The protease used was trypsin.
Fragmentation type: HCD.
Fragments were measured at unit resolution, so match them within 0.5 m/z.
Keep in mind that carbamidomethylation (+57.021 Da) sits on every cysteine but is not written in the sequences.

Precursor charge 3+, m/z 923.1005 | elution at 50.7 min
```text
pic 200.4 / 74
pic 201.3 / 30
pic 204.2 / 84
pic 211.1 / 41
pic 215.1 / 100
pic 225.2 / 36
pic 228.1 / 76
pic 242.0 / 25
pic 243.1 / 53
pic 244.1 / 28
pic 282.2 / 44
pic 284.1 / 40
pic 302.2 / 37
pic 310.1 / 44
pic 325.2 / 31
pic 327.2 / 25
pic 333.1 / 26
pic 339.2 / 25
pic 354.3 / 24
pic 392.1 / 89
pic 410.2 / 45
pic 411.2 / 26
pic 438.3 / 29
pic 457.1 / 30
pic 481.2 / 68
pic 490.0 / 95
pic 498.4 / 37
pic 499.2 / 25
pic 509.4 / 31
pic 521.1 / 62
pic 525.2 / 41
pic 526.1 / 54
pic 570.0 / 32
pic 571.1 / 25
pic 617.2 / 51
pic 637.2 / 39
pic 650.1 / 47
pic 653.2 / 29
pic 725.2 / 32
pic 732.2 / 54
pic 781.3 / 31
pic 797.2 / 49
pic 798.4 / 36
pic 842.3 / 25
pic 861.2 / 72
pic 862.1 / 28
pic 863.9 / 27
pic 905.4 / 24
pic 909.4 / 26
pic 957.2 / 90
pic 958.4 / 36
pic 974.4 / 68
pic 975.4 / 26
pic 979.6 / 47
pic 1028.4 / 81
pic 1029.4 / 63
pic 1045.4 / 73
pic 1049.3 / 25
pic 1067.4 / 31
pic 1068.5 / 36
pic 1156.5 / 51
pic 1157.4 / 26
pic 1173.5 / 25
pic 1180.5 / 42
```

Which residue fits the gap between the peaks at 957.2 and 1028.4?
They sit 71.2 apart, and that matches alanine (A) (residue mass 71.0).

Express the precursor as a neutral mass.
By the relation M = (m/z − 1.00728) × 3, M is 2766.280 Da.

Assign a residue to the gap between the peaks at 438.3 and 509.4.
The gap amounts to 71.1; the matching residue is alanine (A) at residue mass 71.0.

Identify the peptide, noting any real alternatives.
NIPIAGAAGDQQSALFGQACFEEGMGK [99%]

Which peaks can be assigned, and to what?
y2	204.2
b2	228.1
b3	325.2
y4	392.1
b4	438.3
b5	509.4
y5	521.1
b7	637.2
y6	650.1
y7	797.2
y8	957.2
y8 isotope	958.4
y9	1028.4
y9 isotope	1029.4
y10	1156.5
y10 isotope	1157.4

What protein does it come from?
Glycerol kinase (glpK, P18157), residues 235 to 261.